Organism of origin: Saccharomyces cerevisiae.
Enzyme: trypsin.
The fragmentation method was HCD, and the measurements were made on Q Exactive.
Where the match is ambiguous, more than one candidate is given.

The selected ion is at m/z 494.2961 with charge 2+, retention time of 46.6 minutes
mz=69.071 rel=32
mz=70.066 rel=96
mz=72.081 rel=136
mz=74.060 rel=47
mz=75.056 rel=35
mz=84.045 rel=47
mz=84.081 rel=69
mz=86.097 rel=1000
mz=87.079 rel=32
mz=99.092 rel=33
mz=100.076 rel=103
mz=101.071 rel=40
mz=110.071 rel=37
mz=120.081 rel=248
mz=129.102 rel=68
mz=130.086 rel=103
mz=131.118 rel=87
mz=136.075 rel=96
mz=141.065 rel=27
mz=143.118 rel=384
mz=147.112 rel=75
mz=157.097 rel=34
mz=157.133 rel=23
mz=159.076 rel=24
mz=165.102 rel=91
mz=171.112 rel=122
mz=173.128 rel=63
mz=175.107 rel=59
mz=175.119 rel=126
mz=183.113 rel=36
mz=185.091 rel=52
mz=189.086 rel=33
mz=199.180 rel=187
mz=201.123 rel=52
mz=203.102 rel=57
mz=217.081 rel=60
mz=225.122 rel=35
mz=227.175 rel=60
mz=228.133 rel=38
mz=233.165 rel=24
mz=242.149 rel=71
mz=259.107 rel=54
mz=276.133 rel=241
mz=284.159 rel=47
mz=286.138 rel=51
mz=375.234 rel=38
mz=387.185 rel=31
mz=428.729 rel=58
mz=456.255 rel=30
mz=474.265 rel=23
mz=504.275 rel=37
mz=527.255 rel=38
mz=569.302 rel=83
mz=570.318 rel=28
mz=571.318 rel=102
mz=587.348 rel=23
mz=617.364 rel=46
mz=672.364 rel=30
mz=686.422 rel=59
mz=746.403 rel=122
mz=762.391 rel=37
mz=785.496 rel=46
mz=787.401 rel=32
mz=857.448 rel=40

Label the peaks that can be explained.
Imm-L/I	86.097
Imm-V	72.081
y1-NH3	130.086
y1	147.112
Imm-K-NH3	84.081
y1-H2O	129.102
a2	175.107
y6	686.422
b2	203.102
y2-NH3	201.123
b2-H2O	185.091
a1	74.060
Imm-Q-NH3	84.045
b3-H2O	284.159
y7	785.496
Imm-Q	101.071
y5-NH3	570.318
y5	587.348

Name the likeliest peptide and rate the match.
TTVVQQLAK
Certainty: 98%
Likely co-fragmented peptide: IQEIESIR [z=2] - y1 175.119, b2 242.149, y3 375.234, y4 504.275, y5 617.364, y6 746.403